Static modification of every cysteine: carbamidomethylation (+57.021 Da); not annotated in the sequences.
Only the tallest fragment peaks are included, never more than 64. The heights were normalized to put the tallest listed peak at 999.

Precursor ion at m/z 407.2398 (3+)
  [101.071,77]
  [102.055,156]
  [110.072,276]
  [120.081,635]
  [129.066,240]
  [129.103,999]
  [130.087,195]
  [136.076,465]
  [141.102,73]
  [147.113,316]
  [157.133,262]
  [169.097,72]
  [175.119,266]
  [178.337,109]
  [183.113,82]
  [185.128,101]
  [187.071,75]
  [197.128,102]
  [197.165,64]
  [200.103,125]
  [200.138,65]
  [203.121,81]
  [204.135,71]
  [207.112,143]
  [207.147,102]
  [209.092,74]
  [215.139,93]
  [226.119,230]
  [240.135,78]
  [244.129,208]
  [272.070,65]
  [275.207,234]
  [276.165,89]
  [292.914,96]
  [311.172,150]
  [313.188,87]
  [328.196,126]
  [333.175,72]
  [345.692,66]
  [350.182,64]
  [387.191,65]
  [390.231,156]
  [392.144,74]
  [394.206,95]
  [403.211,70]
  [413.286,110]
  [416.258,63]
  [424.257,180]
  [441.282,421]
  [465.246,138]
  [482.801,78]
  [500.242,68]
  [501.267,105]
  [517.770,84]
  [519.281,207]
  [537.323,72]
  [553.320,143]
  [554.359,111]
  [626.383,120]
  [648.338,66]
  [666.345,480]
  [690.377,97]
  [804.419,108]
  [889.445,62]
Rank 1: KAQILFEDKK
Match confidence: confident, 99%
Mods: none; Monoisotopic mass: 1218.6972 Da; Explained intensity: 50%; From protein: Na(+)-translocating NADH-quinone reductase subunit A (nqrA, Q9KPS1); Residues: 53-62; Species: Vibrio cholerae; Measured neutral mass: 1218.698 Da; Residues the ladder does not order: K1-A2
What each peak is:
y1-H2O 129.10
immonium F 120.08
y5 666.35
b4 441.28
y1 147.11
y2 275.21
y4 519.28
y1-NH3 130.09
b4-NH3 424.26
immonium E 102.06
y3 390.23
b3-NH3 311.17
b3 328.20
b5 554.36
a4 413.29
y4-H2O 501.27
internal AQI 313.19
b2-NH3 183.11
immonium Q 101.07
internal FED 392.14
y5-H2O 648.34
b2 200.14

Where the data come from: Source organism: Vibrio cholerae O1 biovar El Tor str. N16961. Experimental condition: strain: N16961; material: membrane fraction; fraction: gel band 10. For digestion, trypsin was used. Mass spectrometer: Orbitrap Fusion Lumos.